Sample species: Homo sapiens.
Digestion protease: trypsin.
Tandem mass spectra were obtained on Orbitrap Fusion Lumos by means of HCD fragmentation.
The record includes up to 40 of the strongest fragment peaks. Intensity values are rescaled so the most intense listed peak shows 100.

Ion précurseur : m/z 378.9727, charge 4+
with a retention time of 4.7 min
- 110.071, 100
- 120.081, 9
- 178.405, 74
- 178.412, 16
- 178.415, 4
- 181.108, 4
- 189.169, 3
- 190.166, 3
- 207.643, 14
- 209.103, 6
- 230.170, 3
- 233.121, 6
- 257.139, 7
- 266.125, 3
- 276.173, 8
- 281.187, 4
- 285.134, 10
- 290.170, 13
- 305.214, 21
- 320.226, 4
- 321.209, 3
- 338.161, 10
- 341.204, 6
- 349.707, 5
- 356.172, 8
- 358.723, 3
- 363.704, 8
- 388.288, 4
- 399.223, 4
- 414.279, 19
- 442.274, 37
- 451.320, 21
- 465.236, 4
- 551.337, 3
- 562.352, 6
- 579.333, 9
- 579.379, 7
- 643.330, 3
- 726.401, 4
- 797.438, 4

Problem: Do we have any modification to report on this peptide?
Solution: Yes, report a TMTpro tag on the N-terminus and a TMTpro tag on K7.

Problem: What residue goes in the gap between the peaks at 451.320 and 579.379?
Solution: Taking the difference yields 128.059, in agreement with glutamine (Q), residue mass 128.059.

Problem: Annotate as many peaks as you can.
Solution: 110.07 = immonium H | 120.08 = immonium F | 181.11 = int(AH-CO) | 209.10 = int(AH) | 257.14 = int(HF-CO) | 266.13 = int(HQ) | 285.13 = int(HF) | 290.17 = b(2)++ | 305.21 = intact tag | 356.17 = int(HFA) | 358.72 = y(3)++ | 363.70 = b(3)++ | 399.22 = b(4)++ | 414.28 = a(1) | 442.27 = b(1) | 451.32 = y(1) | 551.34 = a(2) | 562.35 = y(2)-NH3 | 579.33 = b(2) | 579.38 = y(2) | 726.40 = b(3) | 797.44 = b(4)

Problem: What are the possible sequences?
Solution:
  [TMTpro]-HHFAHQK[TMTpro] (very high, 99%)

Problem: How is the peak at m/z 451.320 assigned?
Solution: m/z 451.320 is due to y(1), that is, the last residue (K), charge 1+.

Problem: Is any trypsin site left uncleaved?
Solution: None present.

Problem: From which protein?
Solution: Fatty acid 2-hydroxylase (FA2H, Q7L5A8), residues 339 to 345.

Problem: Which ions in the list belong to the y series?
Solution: y1, y2 and y3.